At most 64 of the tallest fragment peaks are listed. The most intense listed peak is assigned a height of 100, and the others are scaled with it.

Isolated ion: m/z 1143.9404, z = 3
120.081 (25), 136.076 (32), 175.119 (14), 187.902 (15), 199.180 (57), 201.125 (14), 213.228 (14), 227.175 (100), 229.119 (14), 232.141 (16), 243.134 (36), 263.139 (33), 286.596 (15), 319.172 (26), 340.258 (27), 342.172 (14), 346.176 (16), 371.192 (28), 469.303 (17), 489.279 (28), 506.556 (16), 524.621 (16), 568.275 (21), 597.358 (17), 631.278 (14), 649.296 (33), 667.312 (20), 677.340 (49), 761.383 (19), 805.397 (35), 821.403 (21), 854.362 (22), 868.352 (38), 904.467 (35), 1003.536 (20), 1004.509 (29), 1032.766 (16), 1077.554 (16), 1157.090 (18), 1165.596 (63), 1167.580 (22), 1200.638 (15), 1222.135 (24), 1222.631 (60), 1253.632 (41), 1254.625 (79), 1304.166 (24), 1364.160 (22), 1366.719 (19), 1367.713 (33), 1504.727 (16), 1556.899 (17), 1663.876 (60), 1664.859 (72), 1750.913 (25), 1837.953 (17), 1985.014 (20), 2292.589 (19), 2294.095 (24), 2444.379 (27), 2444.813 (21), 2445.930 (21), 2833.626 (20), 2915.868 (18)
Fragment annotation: 175.119 y1; 232.141 y2; 319.172 y3; 489.279 y5; 677.340 y7; 805.397 y8; 904.467 y9; 1003.536 y10; 1253.632 y12; 1366.719 y13; 1663.876 y15; 1750.913 y16; 1837.953 y17; 1985.014 y18; 1165.596 y21++; 1222.135 y22++; 227.175 b2; 340.258 b3; 469.303 b4; 597.358 b5; 1157.090 y21-NH3++; 199.180 a2; 201.125 IS internal; 243.134 IE internal; 263.139 YV internal; 346.176 PTF internal; 371.192 IEQ internal; 667.312 PTFFSS internal; 120.081 immonium F; 136.076 immonium Y; 1222.631 y22++ 13C
Interpretation: LIIEQGGLYLPTFFSSPK[Lactyl]ISYVVQGMGISGR
Match probability: 60%

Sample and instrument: Proteolysis was carried out with trypsin. Fragmentation: HCD; instrument: Orbitrap Exploris 480.